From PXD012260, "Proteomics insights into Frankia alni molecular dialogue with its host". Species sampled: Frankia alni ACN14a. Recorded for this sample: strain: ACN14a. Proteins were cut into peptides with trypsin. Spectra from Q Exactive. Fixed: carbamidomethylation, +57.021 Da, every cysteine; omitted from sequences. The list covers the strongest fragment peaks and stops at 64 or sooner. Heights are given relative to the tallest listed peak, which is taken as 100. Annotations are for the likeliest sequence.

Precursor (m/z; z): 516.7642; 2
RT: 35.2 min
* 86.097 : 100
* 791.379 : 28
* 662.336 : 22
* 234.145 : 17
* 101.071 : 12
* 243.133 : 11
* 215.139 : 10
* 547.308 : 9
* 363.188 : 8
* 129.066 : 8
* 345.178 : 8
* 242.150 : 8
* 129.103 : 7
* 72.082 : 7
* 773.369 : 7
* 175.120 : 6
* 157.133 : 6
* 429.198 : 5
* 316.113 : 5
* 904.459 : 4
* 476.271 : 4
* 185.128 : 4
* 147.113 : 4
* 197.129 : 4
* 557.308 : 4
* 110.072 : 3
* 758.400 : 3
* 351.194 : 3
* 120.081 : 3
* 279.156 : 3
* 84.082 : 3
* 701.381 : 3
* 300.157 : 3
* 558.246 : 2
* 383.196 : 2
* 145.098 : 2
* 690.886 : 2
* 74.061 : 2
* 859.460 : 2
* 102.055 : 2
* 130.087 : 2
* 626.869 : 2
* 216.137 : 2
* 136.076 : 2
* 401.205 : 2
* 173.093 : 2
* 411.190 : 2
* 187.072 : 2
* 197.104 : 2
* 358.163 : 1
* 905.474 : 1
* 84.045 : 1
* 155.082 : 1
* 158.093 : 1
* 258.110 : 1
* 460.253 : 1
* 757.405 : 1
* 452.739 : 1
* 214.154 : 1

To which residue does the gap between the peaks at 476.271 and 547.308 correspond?
Gap 71.037: alanine (A), residue mass 71.037.

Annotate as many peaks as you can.
147.11  y1 +K
234.15  y2 +S
363.19  y3 +E
476.27  y4 +L
547.31  y5 +A
662.34  y6 +D
791.38  y7 +E
904.46  y8 +I
452.74  y8 2+
129.07  b2 +GA
242.15  b3 +I
129.10  y1-H2O
130.09  y1-NH3
216.14  y2-H2O
345.18  y3-H2O
773.37  y7-H2O
101.07  a2
214.15  a3
157.13  int. AI-CO
185.13  int. AI
187.07  int. DA
215.14  int. IE-CO
243.13  int. IE
300.16  int. DAL
316.11  int. EDA
358.16  int. IED
401.21  int. ALES
429.20  int. AIED
84.05  imm. E-H2O
84.08  imm. K-NH3
86.10  imm. L/I
102.06  imm. E

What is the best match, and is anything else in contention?
1) GAIEDALESK, probability 0.99

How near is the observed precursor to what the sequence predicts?
The mass error is +0.3 ppm, as the calculated m/z is 516.7640.

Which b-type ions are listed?
b2 and b3.

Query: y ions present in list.
y1, y2, y3, y4, y5, y6, y7 and y8.